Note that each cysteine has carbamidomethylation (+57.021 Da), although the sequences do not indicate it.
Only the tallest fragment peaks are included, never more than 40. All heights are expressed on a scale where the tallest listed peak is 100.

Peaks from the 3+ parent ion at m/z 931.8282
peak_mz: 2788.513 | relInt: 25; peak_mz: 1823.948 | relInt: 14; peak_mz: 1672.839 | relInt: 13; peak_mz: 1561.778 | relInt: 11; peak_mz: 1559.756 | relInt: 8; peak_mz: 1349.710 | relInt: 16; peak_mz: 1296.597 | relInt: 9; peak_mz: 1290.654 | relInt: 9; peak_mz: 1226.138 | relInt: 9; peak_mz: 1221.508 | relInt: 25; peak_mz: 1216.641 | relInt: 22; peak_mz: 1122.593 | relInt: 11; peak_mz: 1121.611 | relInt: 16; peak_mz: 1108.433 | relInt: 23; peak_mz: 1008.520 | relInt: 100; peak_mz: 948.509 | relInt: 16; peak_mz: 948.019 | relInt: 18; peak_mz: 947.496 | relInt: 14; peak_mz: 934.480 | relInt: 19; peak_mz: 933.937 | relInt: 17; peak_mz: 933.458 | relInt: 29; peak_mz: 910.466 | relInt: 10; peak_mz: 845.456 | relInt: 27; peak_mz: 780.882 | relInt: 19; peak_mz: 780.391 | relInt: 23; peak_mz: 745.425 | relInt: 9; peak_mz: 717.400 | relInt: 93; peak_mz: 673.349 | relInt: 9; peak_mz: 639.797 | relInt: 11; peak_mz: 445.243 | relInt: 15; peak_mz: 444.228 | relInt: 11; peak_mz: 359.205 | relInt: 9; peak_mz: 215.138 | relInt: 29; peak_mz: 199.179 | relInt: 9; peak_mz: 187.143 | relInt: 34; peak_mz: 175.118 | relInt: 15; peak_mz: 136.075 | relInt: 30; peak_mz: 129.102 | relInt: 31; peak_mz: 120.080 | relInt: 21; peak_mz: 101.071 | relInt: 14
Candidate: TLESQSVETEKIVDIIYQPQAVFR
Confidence: 0.90
Chemical formula: C125H201N31O41
Matched intensity: 57%
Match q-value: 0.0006
Protein match: Notchless protein homolog 1 (Nle1, Q8VEJ4)
Residues: 76-99
Organism: Mus musculus
Ions assigned:
peak_mz: 2788.513 | relInt: 25 | annotation: none; peak_mz: 1823.948 | relInt: 14 | annotation: none; peak_mz: 1672.839 | relInt: 13 | annotation: b15; peak_mz: 1561.778 | relInt: 11 | annotation: none; peak_mz: 1559.756 | relInt: 8 | annotation: b14; peak_mz: 1349.710 | relInt: 16 | annotation: y11; peak_mz: 1296.597 | relInt: 9 | annotation: none; peak_mz: 1290.654 | relInt: 9 | annotation: none; peak_mz: 1226.138 | relInt: 9 | annotation: none; peak_mz: 1221.508 | relInt: 25 | annotation: none; peak_mz: 1216.641 | relInt: 22 | annotation: y21-H2O^2; peak_mz: 1122.593 | relInt: 11 | annotation: none; peak_mz: 1121.611 | relInt: 16 | annotation: y9; peak_mz: 1108.433 | relInt: 23 | annotation: none; peak_mz: 1008.520 | relInt: 100 | annotation: y8; peak_mz: 948.509 | relInt: 16 | annotation: none; peak_mz: 948.019 | relInt: 18 | annotation: none; peak_mz: 947.496 | relInt: 14 | annotation: none; peak_mz: 934.480 | relInt: 19 | annotation: none; peak_mz: 933.937 | relInt: 17 | annotation: none; peak_mz: 933.458 | relInt: 29 | annotation: none; peak_mz: 910.466 | relInt: 10 | annotation: none; peak_mz: 845.456 | relInt: 27 | annotation: y7; peak_mz: 780.882 | relInt: 19 | annotation: none; peak_mz: 780.391 | relInt: 23 | annotation: b14^2; peak_mz: 745.425 | relInt: 9 | annotation: none; peak_mz: 717.400 | relInt: 93 | annotation: y6; peak_mz: 673.349 | relInt: 9 | annotation: b12^2; peak_mz: 639.797 | relInt: 11 | annotation: none; peak_mz: 445.243 | relInt: 15 | annotation: none; peak_mz: 444.228 | relInt: 11 | annotation: none; peak_mz: 359.205 | relInt: 9 | annotation: y6^2; peak_mz: 215.138 | relInt: 29 | annotation: b2; peak_mz: 199.179 | relInt: 9 | annotation: none; peak_mz: 187.143 | relInt: 34 | annotation: a2; peak_mz: 175.118 | relInt: 15 | annotation: y1; peak_mz: 136.075 | relInt: 30 | annotation: imm(Y); peak_mz: 129.102 | relInt: 31 | annotation: none; peak_mz: 120.080 | relInt: 21 | annotation: imm(F); peak_mz: 101.071 | relInt: 14 | annotation: imm(Q)

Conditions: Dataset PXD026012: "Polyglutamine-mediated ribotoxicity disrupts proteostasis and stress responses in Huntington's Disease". Species listed for the study: Homo sapiens and Mus musculus. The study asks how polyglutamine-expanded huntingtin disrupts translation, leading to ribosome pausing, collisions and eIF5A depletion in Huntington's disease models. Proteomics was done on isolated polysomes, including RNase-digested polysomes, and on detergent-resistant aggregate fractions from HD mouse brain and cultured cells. Conditions of this sample: method: HCD, Orbitrap MS/MS peak list (MaxQuant). Digestion of the proteins employed trypsin. Peaks come from MaxQuant's processed lists, in which most multiply charged fragments are given as 1+.